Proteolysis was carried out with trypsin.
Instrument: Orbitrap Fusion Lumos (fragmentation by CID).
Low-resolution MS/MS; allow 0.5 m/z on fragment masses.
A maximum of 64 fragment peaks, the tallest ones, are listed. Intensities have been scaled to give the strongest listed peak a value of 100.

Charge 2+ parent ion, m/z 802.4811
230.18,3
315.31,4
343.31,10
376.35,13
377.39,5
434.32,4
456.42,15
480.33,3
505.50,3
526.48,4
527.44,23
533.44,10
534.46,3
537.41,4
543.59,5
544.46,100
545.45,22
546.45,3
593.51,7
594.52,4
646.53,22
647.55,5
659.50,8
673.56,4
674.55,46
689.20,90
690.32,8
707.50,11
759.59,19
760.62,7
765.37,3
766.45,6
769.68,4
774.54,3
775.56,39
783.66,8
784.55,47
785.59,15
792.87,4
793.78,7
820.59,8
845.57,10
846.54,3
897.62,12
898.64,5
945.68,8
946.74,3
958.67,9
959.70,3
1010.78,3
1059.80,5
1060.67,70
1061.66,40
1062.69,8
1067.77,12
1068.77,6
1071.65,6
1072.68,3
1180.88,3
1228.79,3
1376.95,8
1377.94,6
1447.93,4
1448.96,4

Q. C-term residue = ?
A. Lysine (K).

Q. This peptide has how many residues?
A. 10 residues in total.

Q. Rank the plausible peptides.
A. (tmt)-FGVLLWDPAK(tmt)
Chance of being right: 0.99
Other possibilities: n/a

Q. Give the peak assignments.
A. 544.46 y(3), 1060.67 b(7), 1061.66 b(7) M+1, 527.44 y(3)-17 or y(7)-18^2, 646.53 b(4), 545.45 y(3) M+1, 759.59 b(5), 376.35 y(1), 533.44 b(3), 845.57 y(5), 958.67 y(6), 945.68 b(6), 659.50 y(4), 760.62 b(5) M+1, 1071.65 y(7), 647.55 b(4) M+1, 526.48 y(3)-18, 434.32 b(2), 505.50 a(3), 1228.79 b(9), 946.74 b(6) M+1, 959.70 y(6) M+1, 1072.68 y(7) M+1, 534.46 b(3) M+1, 846.54 y(5) M+1

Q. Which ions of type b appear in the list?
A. b2, b3, b4, b5, b6, b7 and b9.

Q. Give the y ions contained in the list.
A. y1, y3, y4, y5, y6 and y7.

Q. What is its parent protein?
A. Peptidase S16, lon-like (Synpcc7942_0882, Q31PV7), residues 50 to 59.